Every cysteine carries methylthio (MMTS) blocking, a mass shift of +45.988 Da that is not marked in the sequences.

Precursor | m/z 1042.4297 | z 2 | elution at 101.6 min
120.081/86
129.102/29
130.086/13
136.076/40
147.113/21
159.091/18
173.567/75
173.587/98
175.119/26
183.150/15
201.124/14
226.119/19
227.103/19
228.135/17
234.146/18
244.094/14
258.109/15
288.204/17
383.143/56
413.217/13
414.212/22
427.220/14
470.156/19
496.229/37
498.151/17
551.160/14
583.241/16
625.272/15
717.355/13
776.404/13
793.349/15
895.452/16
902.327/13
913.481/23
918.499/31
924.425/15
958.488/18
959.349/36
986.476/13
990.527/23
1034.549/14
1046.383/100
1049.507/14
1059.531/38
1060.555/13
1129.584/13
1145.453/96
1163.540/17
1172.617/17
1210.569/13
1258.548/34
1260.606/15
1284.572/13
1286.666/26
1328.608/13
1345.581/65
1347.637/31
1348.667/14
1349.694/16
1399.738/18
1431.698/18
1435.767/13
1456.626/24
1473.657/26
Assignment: LCGSGFQSIVSGCQEICSK
How sure: 0.99
Also possible: none
Formula: C83H138N22O28S6
Theoretical neutral mass: 2082.8375 Da
Precursor error: +3.5 ppm
Intensity explained: 37%
Protein match: 3-ketoacyl-CoA thiolase, mitochondrial (Acaa2, Q8BWT1)
Position in protein: 91-109
Neutral mass: 2082.845 Da
Fragment annotation: immonium F 120.081 | y1-H2O 129.102 | y1-NH3 130.086 | y1 147.113 | y2 234.146 | y3 383.143 | y4 496.229 | y5 625.272 | y7 902.327 | y8 959.349 | y9 1046.383 | y10 1145.453 | y11 1258.548 | y12 1345.581

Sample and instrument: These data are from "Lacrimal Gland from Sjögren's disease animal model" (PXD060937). Sampled organism(s): Mus musculus. Experimental condition: material: lacrimal gland; strain: NOR/LtJ (NOD-derived); health: Sjögren's disease model (dry eye); time: 38 weeks of age; extract: urea lysate, S-Trap tryptic digest. Enzymatic digestion was performed using trypsin. Fragmentation: HCD; instrument: Orbitrap Fusion ETD.